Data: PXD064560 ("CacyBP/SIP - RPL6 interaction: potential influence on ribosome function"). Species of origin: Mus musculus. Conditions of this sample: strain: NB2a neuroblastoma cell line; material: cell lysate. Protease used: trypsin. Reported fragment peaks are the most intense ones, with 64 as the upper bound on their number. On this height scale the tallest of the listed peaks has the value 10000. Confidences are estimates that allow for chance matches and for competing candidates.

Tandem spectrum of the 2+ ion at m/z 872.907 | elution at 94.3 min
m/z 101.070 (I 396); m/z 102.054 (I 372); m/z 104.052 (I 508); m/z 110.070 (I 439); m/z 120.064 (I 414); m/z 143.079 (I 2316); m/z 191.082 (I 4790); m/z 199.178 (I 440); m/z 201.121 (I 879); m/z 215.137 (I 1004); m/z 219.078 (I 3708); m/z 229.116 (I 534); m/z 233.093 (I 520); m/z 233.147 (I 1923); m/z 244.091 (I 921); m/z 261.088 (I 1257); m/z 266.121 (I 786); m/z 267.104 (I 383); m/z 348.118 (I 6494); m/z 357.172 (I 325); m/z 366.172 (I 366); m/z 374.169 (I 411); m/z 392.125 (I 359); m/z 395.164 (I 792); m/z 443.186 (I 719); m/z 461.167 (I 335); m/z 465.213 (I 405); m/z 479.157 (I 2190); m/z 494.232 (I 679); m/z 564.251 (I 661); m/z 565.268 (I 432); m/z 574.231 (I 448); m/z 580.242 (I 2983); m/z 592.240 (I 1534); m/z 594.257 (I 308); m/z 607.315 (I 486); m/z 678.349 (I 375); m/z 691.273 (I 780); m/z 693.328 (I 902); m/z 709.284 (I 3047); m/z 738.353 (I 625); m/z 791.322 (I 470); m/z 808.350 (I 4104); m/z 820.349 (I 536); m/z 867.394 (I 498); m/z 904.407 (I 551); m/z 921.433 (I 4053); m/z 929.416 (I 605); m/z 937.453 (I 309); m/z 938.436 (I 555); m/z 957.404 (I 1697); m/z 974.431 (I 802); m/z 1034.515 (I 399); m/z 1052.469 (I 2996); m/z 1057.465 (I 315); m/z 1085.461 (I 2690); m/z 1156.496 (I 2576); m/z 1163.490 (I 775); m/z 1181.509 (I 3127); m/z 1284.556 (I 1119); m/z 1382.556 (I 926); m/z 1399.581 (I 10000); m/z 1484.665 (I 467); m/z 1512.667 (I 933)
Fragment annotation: 120.064 = y1+ | 233.147 = y2+ | 219.078 = b2+ | 348.118 = b3+ | 479.157 = b4+ | 592.240 = b5+ | 820.349 = b7+ | 957.404 = b8+ | 1085.461 = b9+ | 1156.496 = b10+ | 1284.556 = b11+ | 1399.581 = b12+ | 1512.667 = b13+ | 102.054 = y1-H2O+ | 215.137 = y2-H2O+ | 574.231 = b5-H2O+ | 1382.556 = b12-NH3+ | 191.082 = a2+ | 929.416 = a8+ | 1057.465 = a9+ | 1484.665 = a13+ | 201.121 = internal VE-CO | 229.116 = internal VE | 233.093 = internal ME-CO | 244.091 = internal QD | 261.088 = internal ME | 266.121 = internal HQ | 267.104 = internal EH | 357.172 = internal QDI | 366.172 = internal VEH | 374.169 = internal EML | 392.125 = internal MEM | 395.164 = internal EHQ | 443.186 = internal QAQD | 465.213 = internal HQAQ | 494.232 = internal VEHQ | 101.070 = imm Q | 104.052 = imm M | 110.070 = imm H
Candidate peptides: {"SMEMLVEHQAQDILT": 0.99}
Formula: C73H121N19O26S2; Monoisotopic mass: 1743.8172 Da; Backbone bonds with an ion: 12 of 14; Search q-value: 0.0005; Protein: 26S proteasome non-ATPase regulatory subunit 13 (Psmd13, Q9WVJ2); Protein positions: 362-376; Organism: Mus musculus; Measured neutral mass: 1743.799 Da